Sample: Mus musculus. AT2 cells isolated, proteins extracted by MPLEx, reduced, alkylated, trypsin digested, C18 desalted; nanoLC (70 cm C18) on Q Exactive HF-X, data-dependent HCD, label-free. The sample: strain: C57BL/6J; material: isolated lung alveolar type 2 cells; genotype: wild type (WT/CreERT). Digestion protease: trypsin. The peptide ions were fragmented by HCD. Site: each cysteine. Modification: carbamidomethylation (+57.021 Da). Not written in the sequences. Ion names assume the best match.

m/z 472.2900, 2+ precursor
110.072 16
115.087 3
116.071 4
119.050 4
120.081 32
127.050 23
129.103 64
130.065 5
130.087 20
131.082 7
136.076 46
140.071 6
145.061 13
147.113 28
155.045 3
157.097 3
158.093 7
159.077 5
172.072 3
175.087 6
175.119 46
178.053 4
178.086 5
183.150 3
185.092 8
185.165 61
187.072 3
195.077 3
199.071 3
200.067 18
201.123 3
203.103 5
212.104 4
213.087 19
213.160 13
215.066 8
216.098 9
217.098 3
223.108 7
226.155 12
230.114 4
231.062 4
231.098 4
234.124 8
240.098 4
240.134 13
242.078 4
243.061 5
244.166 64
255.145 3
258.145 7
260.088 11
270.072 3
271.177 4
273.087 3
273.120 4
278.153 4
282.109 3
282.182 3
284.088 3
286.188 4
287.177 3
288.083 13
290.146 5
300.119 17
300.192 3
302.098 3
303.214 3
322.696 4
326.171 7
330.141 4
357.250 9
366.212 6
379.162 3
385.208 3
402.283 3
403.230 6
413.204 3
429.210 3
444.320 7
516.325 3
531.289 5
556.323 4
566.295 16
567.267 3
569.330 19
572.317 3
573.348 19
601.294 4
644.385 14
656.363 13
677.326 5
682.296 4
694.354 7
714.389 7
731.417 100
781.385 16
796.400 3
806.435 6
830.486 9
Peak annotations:
- 175.119: y1 +R
- 303.214: y2 +K
- 402.283: y3 +V
- 516.325: y4 +N
- 573.348: y5 +G
- 287.177: y5++
- 644.385: y6 +A
- 322.696: y6++
- 731.417: y7 +S
- 366.212: y7++
- 830.486: y8 +V
- 213.160: b2 +LV
- 300.192: b3 +S
- 158.093: y1-NH3
- 286.188: y2-NH3
- 556.323: y5-NH3
- 714.389: y7-NH3
- 282.182: b3-H2O
- 185.165: a2
- 216.098: SAG internal
- 240.134: VSA-H2O internal
- 258.145: VSA internal
- 330.141: SAGN internal
Candidate peptides:
  LVSAGNVKR [99%]
Mods: none | Molecular formula: C40H74N14O12 | Cleavages seen: 8 of 8 | Source protein: Cytoplasmic dynein 1 heavy chain 1 (Dync1h1, Q9JHU4) | Location: 2095-2103 | Observed mass: 942.565 Da